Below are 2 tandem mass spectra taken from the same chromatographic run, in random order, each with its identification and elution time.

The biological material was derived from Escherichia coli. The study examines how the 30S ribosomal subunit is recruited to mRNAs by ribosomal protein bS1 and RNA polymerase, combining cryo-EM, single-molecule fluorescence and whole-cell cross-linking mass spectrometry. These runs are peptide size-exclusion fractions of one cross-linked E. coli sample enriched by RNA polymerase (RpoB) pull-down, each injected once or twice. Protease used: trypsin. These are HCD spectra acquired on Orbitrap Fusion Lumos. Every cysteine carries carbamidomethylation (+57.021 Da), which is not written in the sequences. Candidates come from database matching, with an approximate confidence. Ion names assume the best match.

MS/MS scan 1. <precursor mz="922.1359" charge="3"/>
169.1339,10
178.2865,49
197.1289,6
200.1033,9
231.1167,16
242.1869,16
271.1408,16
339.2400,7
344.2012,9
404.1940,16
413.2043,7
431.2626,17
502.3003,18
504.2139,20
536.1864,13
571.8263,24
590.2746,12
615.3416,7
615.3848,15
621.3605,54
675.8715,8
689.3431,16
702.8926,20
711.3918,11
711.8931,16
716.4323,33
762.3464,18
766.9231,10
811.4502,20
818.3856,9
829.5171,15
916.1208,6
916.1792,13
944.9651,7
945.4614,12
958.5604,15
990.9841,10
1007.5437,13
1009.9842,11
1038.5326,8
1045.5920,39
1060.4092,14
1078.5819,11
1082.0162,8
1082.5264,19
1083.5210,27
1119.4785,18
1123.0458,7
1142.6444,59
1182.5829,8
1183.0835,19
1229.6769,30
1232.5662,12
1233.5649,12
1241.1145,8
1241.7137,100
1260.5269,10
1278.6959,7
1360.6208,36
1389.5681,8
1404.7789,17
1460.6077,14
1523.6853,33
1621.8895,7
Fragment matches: y4 431.2626; y5 +A 502.3003; y6 +I 615.3848; y7 +T 716.4323; y8 +I 829.5171; y9 +E 958.5604; y10 +S 1045.5920; y12 +PV 1241.7137; y12 2+ 621.3605; y13 +Y 1404.7789; y13 2+ 702.8926; y14 2+ +Q 766.9231; y19 2+ 1038.5326; b3 +GAA 200.1033; b5 +GF 404.1940; b6 +W 590.2746; b7 +V 689.3431; b8 +E 818.3856; b11 +N(deam)GE 1119.4785; b12 +I 1232.5662; b13 +Q 1360.6208; b14 +Y 1523.6853; y2-H2O 242.1869; int(PV-CO) 169.1339; int(PV) 197.1289; int(PVSE) 413.2043; b12 iso1 1233.5649
First choice: GAAGFWVEN(deam)GEIQYPVSEITIAGNLK
Probability correct: 0.95
RT: 87.2 min

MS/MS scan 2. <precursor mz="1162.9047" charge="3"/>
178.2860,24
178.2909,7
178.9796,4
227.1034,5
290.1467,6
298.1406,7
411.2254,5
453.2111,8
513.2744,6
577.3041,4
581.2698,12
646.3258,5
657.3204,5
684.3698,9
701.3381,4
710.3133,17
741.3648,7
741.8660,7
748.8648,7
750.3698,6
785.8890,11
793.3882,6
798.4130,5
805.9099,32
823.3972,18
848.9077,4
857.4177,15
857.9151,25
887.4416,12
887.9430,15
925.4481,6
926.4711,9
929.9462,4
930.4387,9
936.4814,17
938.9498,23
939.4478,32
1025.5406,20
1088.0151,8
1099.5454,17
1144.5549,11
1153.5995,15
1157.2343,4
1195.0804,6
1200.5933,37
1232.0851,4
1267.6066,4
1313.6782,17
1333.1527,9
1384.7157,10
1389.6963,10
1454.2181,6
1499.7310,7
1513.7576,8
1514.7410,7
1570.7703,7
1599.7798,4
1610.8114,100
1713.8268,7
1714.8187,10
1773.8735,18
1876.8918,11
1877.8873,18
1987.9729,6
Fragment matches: y2 +DR 290.1467; y3 +Y 453.2111; y4 +Q 581.2698; y5 +E 710.3133; y6 +L 823.3972; y7 +L 936.4814; y8 +Y 1099.5454; y9 +T 1200.5933; y10 +I 1313.6782; y11 +A 1384.7157; y12 +E 1513.7576; y13 +P 1610.8114; y13 2+ 805.9099; y14 +Y 1773.8735; y14 2+ 887.4416; y16 +AE(me) 1987.9729; b6 684.3698; b7 +N 798.4130; b8 +Q 926.4711; b9 +V 1025.5406; b9 2+ 513.2744; b10 +Q 1153.5995; b10 2+ 577.3041; b11 2+ +C 657.3204; b13 +SV 1499.7310; b13 2+ 750.3698; b14 +A 1570.7703; b14 2+ 785.8890; b15 +E(me) 1713.8268; b15 2+ 857.4177; b16 +Y 1876.8918; b16 2+ 938.9498; y12-NH3 2+ 748.8648; b13-H2O 2+ 741.3648; b15-NH3 2+ 848.9077; b16-H2O 2+ 929.9462; b16-NH3 2+ 930.4387; b22-NH3 2+ 1267.6066; p-NH3 3+ 1157.2343; int(PE) 227.1034; int(PEA) 298.1406; int(PEAI) 411.2254; b13-H2O 2+ iso1 741.8660; b15 2+ iso1 857.9151; y14 2+ iso1 887.9430; b16 2+ iso1 939.4478; b15 iso1 1714.8187; b16 iso1 1877.8873
First choice: RIEDGINQVQCSVAE(me)YPEAITYLLEQYDR
Probability correct: 0.90
RT: 94.5 min